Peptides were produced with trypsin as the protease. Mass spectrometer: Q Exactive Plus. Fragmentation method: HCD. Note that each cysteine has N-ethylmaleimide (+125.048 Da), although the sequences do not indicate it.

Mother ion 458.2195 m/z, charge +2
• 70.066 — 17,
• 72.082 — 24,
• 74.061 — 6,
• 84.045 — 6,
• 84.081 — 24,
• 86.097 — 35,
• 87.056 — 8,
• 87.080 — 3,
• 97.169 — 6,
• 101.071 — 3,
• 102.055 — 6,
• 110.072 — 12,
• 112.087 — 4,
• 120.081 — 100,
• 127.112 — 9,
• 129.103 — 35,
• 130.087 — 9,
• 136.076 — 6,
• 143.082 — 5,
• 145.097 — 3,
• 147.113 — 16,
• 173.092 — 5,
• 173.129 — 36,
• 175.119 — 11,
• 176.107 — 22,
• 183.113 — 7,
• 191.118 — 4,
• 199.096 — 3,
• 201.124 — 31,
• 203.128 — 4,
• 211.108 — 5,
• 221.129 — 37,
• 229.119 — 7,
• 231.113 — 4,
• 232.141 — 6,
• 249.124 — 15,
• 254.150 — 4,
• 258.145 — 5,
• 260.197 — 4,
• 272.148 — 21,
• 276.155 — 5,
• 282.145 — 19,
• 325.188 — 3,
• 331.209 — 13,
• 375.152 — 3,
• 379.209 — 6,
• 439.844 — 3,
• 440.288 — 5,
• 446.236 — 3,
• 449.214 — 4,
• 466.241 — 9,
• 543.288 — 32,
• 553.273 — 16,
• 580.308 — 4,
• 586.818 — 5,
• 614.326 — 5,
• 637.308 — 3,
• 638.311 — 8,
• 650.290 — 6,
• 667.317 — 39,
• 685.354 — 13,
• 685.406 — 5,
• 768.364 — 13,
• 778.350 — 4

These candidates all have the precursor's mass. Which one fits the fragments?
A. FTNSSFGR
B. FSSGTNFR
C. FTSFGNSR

FTNSSFGR, labeled A.

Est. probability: 99%
Peak identities: 74.061 -> T immonium; 87.056 -> N immonium; 112.087 -> R-NH3 immonium; 120.081 -> F immonium; 175.119 -> y1; 221.129 -> a2; 231.113 -> b2-H2O; 232.141 -> y2; 249.124 -> b2; 379.209 -> y3; 449.214 -> precursor-H2O 2+; 466.241 -> y4; 553.273 -> y5; 650.290 -> y6-NH3; 667.317 -> y6; 768.364 -> y7
Apparently also in the isolation window: EVAAPDVGR, charge 2, m/z 457.24; its peaks: 229.119 -> b2; 331.209 -> y3; 446.236 -> y4; 543.288 -> y5; 614.326 -> y6